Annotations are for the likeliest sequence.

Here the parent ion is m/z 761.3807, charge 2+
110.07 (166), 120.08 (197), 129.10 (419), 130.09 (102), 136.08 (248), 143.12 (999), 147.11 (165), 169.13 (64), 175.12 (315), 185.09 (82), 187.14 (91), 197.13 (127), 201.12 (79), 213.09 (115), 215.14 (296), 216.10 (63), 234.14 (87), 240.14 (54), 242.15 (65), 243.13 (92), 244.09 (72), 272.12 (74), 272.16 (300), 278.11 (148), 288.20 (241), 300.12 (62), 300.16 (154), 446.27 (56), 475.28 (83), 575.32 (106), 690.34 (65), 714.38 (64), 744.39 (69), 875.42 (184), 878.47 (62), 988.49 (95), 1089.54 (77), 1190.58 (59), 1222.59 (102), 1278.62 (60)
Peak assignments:
147.11: y1
234.14: y2
475.28: y4
878.47: y7
1222.59: y10
300.16: b2
129.10: y1-H2O
130.09: y1-NH3
714.38: y6-NH3
143.12: a1
272.16: a2
120.08: imm F
Best hit: (+57.02)-LETNEFQQLQSK, 35%
Precursor neutral mass: 1520.747 Da

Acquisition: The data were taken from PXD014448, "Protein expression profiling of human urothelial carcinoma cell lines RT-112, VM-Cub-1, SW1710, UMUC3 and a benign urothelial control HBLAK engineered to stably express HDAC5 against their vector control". Sample organism: Homo sapiens. Experimental condition: strain: SW1710; material: cultured cells; genotype: HDAC5 overexpression (lentiviral); health: urothelial carcinoma; medium: DMEM GlutaMAX with 10% fetal calf serum. Proteins were cut into peptides with trypsin. Run on Q Exactive, fragmented with HCD.